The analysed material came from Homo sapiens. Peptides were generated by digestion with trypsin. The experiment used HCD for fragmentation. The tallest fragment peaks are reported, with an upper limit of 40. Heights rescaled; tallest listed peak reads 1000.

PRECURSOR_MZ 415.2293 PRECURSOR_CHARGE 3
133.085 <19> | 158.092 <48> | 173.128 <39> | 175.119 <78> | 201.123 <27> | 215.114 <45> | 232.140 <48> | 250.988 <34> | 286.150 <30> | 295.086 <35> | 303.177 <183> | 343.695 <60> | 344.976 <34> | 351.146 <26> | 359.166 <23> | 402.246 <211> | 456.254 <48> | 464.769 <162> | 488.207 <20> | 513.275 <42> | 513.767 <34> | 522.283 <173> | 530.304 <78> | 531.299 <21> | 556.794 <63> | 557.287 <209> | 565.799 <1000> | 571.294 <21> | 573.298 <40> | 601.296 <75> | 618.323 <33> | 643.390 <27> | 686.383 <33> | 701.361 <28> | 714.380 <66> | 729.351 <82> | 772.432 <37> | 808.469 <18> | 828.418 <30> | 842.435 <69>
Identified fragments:
175.119 y1 +R
232.140 y2 +G
303.177 y3 +A
402.246 y4 +V
530.304 y5 +Q
643.390 y6 +L
772.432 y7 +E
464.769 y8(2+) +R
522.283 y9(2+) +D
565.799 y10(2+) +S
201.123 b2 +IS
601.296 b5 +DRE
714.380 b6 +L
842.435 b7 +Q
158.092 y1-17
215.114 y2-17
286.150 y3-17
513.275 y5-17
456.254 y8-17(2+)
513.767 y9-17(2+)
556.794 y10-18(2+)
557.287 y10-17(2+)
173.128 a2
573.298 a5
686.383 a6
359.166 internal SDR
488.207 internal SDRE
Candidates: {"ISDRELQVAGR": "secure"}
Modified residues: none; Calculated monoisotopic mass: 1242.6680 Da; Intensity explained: 87%; Protein match: Kelch domain-containing protein 9 (KLHDC9, Q8NEP7); Measured neutral mass: 1242.666 Da; Stretches of unproven order: none